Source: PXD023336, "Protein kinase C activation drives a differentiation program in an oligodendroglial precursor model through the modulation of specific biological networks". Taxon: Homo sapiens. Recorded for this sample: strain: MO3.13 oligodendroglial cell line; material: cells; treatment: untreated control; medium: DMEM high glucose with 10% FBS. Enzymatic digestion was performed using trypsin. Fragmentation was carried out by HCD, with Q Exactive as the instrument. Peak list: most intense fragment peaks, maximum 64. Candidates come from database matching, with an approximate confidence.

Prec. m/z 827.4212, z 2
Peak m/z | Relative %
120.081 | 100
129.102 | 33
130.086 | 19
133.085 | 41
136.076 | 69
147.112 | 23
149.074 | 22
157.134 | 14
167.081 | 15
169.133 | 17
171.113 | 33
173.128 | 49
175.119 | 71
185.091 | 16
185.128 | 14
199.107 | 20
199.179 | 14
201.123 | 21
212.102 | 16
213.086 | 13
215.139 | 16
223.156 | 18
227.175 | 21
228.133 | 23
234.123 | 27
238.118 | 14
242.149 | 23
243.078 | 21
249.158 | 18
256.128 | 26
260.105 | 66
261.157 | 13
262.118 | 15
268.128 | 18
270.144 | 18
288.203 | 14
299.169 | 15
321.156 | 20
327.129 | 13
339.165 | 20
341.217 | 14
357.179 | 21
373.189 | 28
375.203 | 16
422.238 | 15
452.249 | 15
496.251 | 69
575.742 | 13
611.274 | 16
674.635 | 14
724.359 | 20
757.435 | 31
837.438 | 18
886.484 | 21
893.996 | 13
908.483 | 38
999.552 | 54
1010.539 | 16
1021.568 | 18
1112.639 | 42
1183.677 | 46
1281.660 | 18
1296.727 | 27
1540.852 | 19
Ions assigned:
immonium Y: 136.076
y_1: 175.119
b_2-NH3: 243.078
b_2: 260.105
y_2-NH3: 321.156
b_3: 373.189
y_4: 496.251
y_5: 611.274
y_6: 724.359
y_7: 837.438
y_8: 908.483
y_9: 1021.568
y_11: 1281.660
Hits:
1) MQLMELAILN[+0.9840]GTYR: 99%
Mass error: +0.8 ppm
Matched intensity: 29%
Cleavages seen: 9 of 13
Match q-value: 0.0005
Species: Homo sapiens
Precursor neutral mass: 1652.828 Da